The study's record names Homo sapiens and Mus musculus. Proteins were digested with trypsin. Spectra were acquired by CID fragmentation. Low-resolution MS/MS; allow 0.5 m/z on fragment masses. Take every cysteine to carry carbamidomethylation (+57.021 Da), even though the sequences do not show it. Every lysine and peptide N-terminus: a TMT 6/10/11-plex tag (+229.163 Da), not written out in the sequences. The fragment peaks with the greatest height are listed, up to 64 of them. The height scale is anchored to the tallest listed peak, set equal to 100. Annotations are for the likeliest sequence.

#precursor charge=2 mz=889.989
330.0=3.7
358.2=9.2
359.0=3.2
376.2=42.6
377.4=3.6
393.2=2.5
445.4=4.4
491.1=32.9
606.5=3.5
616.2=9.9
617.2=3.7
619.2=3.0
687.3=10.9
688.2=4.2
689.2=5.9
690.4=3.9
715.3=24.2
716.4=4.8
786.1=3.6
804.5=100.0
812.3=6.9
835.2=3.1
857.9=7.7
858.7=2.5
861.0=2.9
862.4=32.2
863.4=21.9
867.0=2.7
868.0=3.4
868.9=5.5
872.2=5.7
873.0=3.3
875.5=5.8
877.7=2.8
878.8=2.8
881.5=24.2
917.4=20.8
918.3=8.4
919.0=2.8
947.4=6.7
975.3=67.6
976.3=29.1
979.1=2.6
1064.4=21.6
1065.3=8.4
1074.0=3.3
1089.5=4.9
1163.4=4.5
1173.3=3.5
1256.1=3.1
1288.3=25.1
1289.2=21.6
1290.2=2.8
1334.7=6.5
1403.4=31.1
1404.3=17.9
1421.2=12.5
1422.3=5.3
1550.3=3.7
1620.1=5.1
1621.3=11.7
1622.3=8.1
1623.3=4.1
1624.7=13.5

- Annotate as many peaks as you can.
  376.2 = y(1)+ +K | 491.1 = y(2)+ +D | 606.5 = y(3)+ +D | 804.5 = y(5)+ +PT | 917.4 = y(6)+ +L | 1064.4 = y(7)+ +F | 1163.4 = y(8)+ +V | 1334.7 = y(10)+ +GN | 616.2 = b(4)+ | 715.3 = b(5)+ +V | 862.4 = b(6)+ +F | 975.3 = b(7)+ +L | 1288.3 = b(10)+ +PTD | 1403.4 = b(11)+ +D | 689.2 = y(4)-H2O+ | 330.0 = a(1)+ | 687.3 = a(5)+ | 947.4 = a(7)+ | 358.2 = b(1)+ or y(1)-H2O+ | 377.4 = y(1)+ iso1 | 617.2 = b(4)+ iso1 | 716.4 = b(5)+ iso1 | 863.4 = b(6)+ iso1 | 918.3 = y(6)+ iso1 | 976.3 = b(7)+ iso1 | 1065.3 = y(7)+ iso1 | 1289.2 = b(10)+ iso1 | 1404.3 = b(11)+ iso1

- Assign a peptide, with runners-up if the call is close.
  1. QSGNVFLPTDDK | very strong

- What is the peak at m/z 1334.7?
  m/z 1334.7 is identified as y(10)+, representing the last 10 residues (GNVFLPTDDK), charge 1+.

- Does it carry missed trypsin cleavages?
  None were missed.

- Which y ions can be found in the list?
  y1, y2, y3, y5, y6, y7, y8 and y10.

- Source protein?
  aldose reductase (Akr1b10, Q8BIV6, Mus musculus), residues 117 to 128.